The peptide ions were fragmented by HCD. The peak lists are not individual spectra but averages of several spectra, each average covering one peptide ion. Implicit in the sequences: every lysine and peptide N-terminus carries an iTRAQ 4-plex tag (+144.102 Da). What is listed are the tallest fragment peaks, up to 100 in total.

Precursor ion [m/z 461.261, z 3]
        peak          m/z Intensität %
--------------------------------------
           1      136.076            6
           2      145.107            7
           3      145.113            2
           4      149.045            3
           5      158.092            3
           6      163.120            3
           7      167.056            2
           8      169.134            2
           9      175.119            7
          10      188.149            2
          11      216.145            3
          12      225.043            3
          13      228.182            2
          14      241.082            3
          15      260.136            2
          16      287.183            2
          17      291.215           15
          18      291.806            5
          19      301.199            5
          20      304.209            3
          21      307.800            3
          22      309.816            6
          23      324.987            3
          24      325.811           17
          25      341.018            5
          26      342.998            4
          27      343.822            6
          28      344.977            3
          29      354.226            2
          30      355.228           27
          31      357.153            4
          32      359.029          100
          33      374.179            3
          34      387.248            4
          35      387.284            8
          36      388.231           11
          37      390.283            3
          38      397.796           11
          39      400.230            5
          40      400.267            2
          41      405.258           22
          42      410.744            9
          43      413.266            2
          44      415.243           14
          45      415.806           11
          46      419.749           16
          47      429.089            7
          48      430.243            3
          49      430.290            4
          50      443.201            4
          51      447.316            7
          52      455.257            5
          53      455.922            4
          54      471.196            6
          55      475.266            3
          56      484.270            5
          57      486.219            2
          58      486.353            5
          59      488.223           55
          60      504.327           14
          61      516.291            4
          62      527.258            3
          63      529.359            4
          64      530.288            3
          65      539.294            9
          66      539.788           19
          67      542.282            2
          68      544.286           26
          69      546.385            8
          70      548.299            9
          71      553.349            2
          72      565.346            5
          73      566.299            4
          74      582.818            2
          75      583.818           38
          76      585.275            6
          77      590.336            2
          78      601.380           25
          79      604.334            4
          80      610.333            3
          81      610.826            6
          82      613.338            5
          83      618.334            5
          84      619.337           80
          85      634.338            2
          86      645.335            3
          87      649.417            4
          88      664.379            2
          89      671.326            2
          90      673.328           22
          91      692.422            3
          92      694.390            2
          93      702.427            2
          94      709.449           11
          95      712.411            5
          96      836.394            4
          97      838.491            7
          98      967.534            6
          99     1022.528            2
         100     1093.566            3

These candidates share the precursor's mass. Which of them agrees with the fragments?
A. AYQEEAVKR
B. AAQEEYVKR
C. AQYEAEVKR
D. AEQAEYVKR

AAQEEYVKR, labeled B.

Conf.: 99%
Annotated peaks: 175.119: y1, 447.316: y2, 546.385: y3, 709.449: y4, 355.228: y4(2+), 838.491: y5, 419.749: y5(2+), 967.534: y6, 484.270: y6(2+), 548.299: y7(2+), 583.818: y8(2+), 216.145: b1, 287.183: b2, 415.243: b3, 544.286: b4, 673.328: b5, 836.394: b6, 604.334: b8(2+), 158.092: y1-17, 430.290: y2-17, 529.359: y3-17, 692.422: y4-17, 410.744: y5-18(2+), 475.266: y6-18(2+), 539.294: y7-18(2+), 539.788: y7-17(2+), 527.258: b4-17, 188.149: a1, 387.248: a3, 516.291: a4, 645.335: a5, 455.257: precursor-18(3+), 664.379: EYVK internal, 136.076: Imm-Y, 145.107: tag ion